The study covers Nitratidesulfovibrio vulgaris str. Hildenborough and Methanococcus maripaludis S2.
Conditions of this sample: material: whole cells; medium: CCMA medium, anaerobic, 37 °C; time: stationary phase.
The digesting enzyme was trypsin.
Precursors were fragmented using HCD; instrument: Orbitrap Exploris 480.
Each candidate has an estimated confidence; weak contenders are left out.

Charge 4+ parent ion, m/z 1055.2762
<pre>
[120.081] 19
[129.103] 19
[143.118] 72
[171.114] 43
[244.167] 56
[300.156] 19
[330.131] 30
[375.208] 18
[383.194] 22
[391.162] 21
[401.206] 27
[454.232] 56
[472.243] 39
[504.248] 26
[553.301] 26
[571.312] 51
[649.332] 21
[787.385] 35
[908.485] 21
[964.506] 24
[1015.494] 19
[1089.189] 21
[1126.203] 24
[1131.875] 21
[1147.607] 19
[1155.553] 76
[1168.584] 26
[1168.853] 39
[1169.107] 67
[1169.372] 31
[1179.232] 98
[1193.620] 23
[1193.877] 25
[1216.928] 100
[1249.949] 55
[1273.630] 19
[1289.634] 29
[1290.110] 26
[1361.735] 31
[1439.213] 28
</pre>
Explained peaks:
| m/z | ion |
|---|---|
| 244.167 | y2 |
| 375.208 | y3 |
| 504.248 | y4 |
| 787.385 | y6 |
| 1015.494 | y8 |
| 171.114 | b2 |
| 300.156 | b3 |
| 401.206 | b4 |
| 472.243 | b5 |
| 571.312 | b6 |
| 129.103 | y1-H2O |
| 383.194 | b4-H2O |
| 454.232 | b5-H2O |
| 553.301 | b6-H2O |
| 143.118 | a2 |
Peptide candidates:
- GIETAVIAAQMEQWLNEYKDNIASGDNKIVEPWEMPK [very likely, 90%]
Calculated monoisotopic mass: 4217.0449 Da; Error: +7.3 ppm; Explained intensity: 37%; Bonds covered: 10 of 36; Protein: Periplasmic [NiFe] hydrogenase large subunit (hynA-1, Q72AS0); Position in protein: 430-466; Protein's organism: Nitratidesulfovibrio vulgaris; Neutral mass: 4217.076 Da